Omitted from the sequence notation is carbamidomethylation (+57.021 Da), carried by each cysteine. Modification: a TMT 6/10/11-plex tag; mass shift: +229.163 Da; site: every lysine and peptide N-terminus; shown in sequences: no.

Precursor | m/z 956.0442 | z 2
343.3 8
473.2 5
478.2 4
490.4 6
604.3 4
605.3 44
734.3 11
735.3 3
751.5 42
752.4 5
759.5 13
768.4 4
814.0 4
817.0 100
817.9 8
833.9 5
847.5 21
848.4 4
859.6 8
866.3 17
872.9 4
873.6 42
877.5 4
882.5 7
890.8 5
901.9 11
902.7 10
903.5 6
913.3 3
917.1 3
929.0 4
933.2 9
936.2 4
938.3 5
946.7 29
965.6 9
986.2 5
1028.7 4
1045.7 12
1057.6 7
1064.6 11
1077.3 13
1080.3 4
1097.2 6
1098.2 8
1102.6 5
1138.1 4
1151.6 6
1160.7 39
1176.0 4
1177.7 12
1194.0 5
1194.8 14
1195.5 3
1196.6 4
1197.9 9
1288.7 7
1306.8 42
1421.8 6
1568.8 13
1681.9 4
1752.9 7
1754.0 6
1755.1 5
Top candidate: LFDELVVDKDLF
Estimated confidence: 0.99
PTMs: only the fixed ones
Theoretical neutral mass: 1910.0807 Da
Precursor error: -3.6 ppm
Intensity explained: 62%
Backbone bonds with an ion: 11 of 11
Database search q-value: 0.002
Precursor neutral mass: 1910.074 Da
Cleavage: one end was not made by the enzyme
Annotated peaks: 751.5 -> y4, 866.3 -> y5, 965.6 -> y6, 1064.6 -> y7, 1177.7 -> y8, 1306.8 -> y9, 1421.8 -> y10, 1568.8 -> y11, 343.3 -> b1, 490.4 -> b2, 605.3 -> b3, 734.3 -> b4, 847.5 -> b5, 1045.7 -> b7, 1160.7 -> b8, 759.5 -> b9^2, 817.0 -> b10^2, 873.6 -> b11^2, 735.3 -> b4 M+1, 752.4 -> y4 M+1

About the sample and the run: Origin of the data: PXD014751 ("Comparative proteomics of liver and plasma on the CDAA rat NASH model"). The sample material stems from Rattus norvegicus. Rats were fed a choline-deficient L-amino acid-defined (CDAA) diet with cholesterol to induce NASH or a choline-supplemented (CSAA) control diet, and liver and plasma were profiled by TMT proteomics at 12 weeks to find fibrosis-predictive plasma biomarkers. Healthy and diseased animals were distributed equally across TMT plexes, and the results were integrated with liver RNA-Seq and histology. Sample conditions: strain: Han Wistar (RjHan:WI); time: 12 weeks on diet; diet: CDAA and CSAA animals mixed in one TMT plex. Protease for the digest: trypsin. Recorded with CID fragmentation (instrument: Orbitrap Fusion Lumos). Low-resolution MS/MS; allow 0.5 m/z on fragment masses.